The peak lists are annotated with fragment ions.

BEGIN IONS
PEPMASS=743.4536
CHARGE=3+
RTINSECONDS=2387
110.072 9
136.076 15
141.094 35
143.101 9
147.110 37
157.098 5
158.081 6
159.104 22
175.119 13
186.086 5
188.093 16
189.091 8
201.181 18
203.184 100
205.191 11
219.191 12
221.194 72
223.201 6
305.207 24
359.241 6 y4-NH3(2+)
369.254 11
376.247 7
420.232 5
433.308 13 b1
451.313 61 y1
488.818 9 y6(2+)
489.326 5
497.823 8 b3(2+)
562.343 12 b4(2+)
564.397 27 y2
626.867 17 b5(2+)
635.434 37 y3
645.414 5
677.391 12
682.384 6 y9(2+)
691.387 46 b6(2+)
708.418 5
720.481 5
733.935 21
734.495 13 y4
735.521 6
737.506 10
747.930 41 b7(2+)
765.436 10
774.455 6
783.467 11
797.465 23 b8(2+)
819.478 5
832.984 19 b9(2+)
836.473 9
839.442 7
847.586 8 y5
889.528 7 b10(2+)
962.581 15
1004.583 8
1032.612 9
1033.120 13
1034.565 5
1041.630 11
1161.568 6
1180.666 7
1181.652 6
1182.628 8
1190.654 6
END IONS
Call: (itraq8)-KK(itraq8)EEEELVALK(itraq8), 0.80 or K(itraq8)K(itraq8)EEEELVALK(itraq8), 0.15
Measured neutral mass: 2227.339 Da

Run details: Species sampled: Sus scrofa domesticus. Sample details: run type: fraction series; strain: Duroc x Landrace x Large White crossbred; material: longissimus dorsi skeletal muscle; multiplexed diets: control (1.31% lysine), lysine deficiency (0.83% lysine), lysine rescue, pooled reference; fraction: 8. The proteins were cleaved with trypsin. Data were collected with HCD fragmentation on Orbitrap Fusion.